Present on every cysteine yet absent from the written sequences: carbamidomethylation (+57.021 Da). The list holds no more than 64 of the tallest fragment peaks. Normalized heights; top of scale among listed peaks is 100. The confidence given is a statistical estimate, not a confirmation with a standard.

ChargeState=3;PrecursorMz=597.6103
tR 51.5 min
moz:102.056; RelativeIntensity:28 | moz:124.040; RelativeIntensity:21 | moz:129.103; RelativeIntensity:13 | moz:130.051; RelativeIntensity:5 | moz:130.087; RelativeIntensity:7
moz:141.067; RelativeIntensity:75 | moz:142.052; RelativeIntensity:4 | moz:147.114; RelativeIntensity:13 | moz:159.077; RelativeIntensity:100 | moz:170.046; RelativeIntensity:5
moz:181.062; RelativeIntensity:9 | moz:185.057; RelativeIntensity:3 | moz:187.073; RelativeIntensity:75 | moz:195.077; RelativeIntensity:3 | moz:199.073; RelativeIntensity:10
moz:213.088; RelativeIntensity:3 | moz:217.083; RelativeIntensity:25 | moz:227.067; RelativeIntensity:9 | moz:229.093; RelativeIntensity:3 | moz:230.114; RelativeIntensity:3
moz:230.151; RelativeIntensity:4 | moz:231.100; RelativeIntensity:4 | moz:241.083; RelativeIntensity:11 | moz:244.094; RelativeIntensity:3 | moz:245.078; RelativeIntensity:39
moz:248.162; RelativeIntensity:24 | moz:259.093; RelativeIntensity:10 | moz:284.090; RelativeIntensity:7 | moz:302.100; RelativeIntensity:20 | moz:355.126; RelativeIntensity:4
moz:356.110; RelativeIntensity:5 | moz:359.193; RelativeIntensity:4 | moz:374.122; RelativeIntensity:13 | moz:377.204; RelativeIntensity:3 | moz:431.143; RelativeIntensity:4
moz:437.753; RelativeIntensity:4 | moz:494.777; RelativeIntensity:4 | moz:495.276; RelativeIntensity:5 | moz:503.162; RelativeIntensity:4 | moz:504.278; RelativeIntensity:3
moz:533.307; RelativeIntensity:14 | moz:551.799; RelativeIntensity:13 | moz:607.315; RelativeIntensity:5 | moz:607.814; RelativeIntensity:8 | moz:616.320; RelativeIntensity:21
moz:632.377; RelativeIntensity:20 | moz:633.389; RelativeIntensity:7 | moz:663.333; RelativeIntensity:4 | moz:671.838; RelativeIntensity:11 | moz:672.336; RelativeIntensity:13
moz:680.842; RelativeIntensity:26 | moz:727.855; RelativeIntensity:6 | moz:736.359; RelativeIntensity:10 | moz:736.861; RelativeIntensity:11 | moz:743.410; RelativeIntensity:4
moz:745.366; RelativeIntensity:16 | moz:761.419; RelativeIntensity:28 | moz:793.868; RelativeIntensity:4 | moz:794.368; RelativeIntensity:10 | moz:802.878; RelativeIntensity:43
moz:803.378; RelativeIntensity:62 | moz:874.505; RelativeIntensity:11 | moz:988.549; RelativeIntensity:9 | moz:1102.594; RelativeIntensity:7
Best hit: GEDEEENNLEVRETK
Match confidence: very strong, 99%
Modifications: none | Precursor error: +6.9 ppm | Share of listed intensity explained: 83% | Bonds covered: 13 of 14 | Precursor neutral mass: 1789.809 Da | Order taken from the database: G1-E2
Fragment assignments:
moz:102.056; RelativeIntensity:28; id:immonium E | moz:124.040; RelativeIntensity:21; id:n/a | moz:129.103; RelativeIntensity:13; id:y1-H2O | moz:130.051; RelativeIntensity:5; id:n/a | moz:130.087; RelativeIntensity:7; id:y1-NH3
moz:141.067; RelativeIntensity:75; id:n/a | moz:142.052; RelativeIntensity:4; id:n/a | moz:147.114; RelativeIntensity:13; id:y1 | moz:159.077; RelativeIntensity:100; id:a2 | moz:170.046; RelativeIntensity:5; id:n/a
moz:181.062; RelativeIntensity:9; id:n/a | moz:185.057; RelativeIntensity:3; id:n/a | moz:187.073; RelativeIntensity:75; id:b2 | moz:195.077; RelativeIntensity:3; id:n/a | moz:199.073; RelativeIntensity:10; id:n/a
moz:213.088; RelativeIntensity:3; id:internal-ET-H2O | moz:217.083; RelativeIntensity:25; id:internal-ED-CO | moz:227.067; RelativeIntensity:9; id:internal-ED-H2O | moz:229.093; RelativeIntensity:3; id:internal-NN | moz:230.114; RelativeIntensity:3; id:n/a
moz:230.151; RelativeIntensity:4; id:y2-H2O | moz:231.100; RelativeIntensity:4; id:internal-ET | moz:241.083; RelativeIntensity:11; id:internal-EE-H2O | moz:244.094; RelativeIntensity:3; id:internal-EN | moz:245.078; RelativeIntensity:39; id:internal-ED
moz:248.162; RelativeIntensity:24; id:y2 | moz:259.093; RelativeIntensity:10; id:internal-EE | moz:284.090; RelativeIntensity:7; id:b3-H2O | moz:302.100; RelativeIntensity:20; id:b3 | moz:355.126; RelativeIntensity:4; id:n/a
moz:356.110; RelativeIntensity:5; id:internal-EDE-H2O | moz:359.193; RelativeIntensity:4; id:y3-H2O | moz:374.122; RelativeIntensity:13; id:internal-EDE | moz:377.204; RelativeIntensity:3; id:y3 | moz:431.143; RelativeIntensity:4; id:b4
moz:437.753; RelativeIntensity:4; id:y7++ | moz:494.777; RelativeIntensity:4; id:y8++ | moz:495.276; RelativeIntensity:5; id:y8++ isotope | moz:503.162; RelativeIntensity:4; id:internal-EDEE | moz:504.278; RelativeIntensity:3; id:n/a
moz:533.307; RelativeIntensity:14; id:y4 | moz:551.799; RelativeIntensity:13; id:y9++ | moz:607.315; RelativeIntensity:5; id:y10-H2O++ | moz:607.814; RelativeIntensity:8; id:y10-NH3++ | moz:616.320; RelativeIntensity:21; id:y10++
moz:632.377; RelativeIntensity:20; id:y5 | moz:633.389; RelativeIntensity:7; id:n/a | moz:663.333; RelativeIntensity:4; id:n/a | moz:671.838; RelativeIntensity:11; id:y11-H2O++ | moz:672.336; RelativeIntensity:13; id:y11-NH3++
moz:680.842; RelativeIntensity:26; id:y11++ | moz:727.855; RelativeIntensity:6; id:n/a | moz:736.359; RelativeIntensity:10; id:y12-H2O++ | moz:736.861; RelativeIntensity:11; id:y12-H2O++ isotope | moz:743.410; RelativeIntensity:4; id:y6-H2O
moz:745.366; RelativeIntensity:16; id:y12++ | moz:761.419; RelativeIntensity:28; id:y6 | moz:793.868; RelativeIntensity:4; id:y13-H2O++ | moz:794.368; RelativeIntensity:10; id:y13-NH3++ | moz:802.878; RelativeIntensity:43; id:y13++
moz:803.378; RelativeIntensity:62; id:y13++ isotope | moz:874.505; RelativeIntensity:11; id:y7 | moz:988.549; RelativeIntensity:9; id:y8 | moz:1102.594; RelativeIntensity:7; id:y9

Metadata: The specimen is from Homo sapiens. Experimental condition: material: colorectal tissue, microdissected cells (FFPE); clinical group: adenoma. Proteolysis was carried out with trypsin. Peptides were fragmented with HCD.